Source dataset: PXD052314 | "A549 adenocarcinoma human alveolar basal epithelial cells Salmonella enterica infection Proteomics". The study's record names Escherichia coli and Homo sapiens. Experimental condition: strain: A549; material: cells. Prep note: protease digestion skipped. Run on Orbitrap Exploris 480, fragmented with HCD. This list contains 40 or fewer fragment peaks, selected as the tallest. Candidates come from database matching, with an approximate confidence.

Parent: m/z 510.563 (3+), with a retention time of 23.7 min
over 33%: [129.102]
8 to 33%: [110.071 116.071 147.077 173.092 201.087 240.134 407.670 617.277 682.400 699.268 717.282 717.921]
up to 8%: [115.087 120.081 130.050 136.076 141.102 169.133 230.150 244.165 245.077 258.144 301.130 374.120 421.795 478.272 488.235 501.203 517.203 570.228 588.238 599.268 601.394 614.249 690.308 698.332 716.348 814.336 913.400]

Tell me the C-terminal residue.
P (proline).

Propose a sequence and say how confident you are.
AEYHSEPVEDEKP
Confidence in the match: 0.99

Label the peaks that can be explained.
116.071 y1+, 244.165 y2+, 488.235 y4+, 617.277 y5+, 716.348 y6+, 201.087 b2+, 588.238 b5+, 717.282 b6+, 814.336 b7+, 407.670 b7++, 913.400 b8+, 599.268 y5-H2O+, 698.332 y6-H2O+, 570.228 b5-H2O+, 699.268 b6-H2O+, 173.092 a2+, 230.150 internal EK-CO, 240.134 internal EK-H2O, 245.077 internal ED, 258.144 internal EK, 301.130 internal YH, 374.120 internal EDE, 517.203 internal EYHS, 110.071 Imm-H, 136.076 Imm-Y

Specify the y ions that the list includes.
y1, y2, y4, y5 and y6.

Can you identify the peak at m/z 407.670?
The ion b7++ gives the peak at m/z 407.670; it corresponds to the first 7 residues (AEYHSEP), charge 2+.

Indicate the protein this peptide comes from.
Probable ATP-dependent RNA helicase DDX6 (DDX6, P26196, Homo sapiens), residues 471 to 483.

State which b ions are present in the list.
b2, b5, b6, b7 and b8.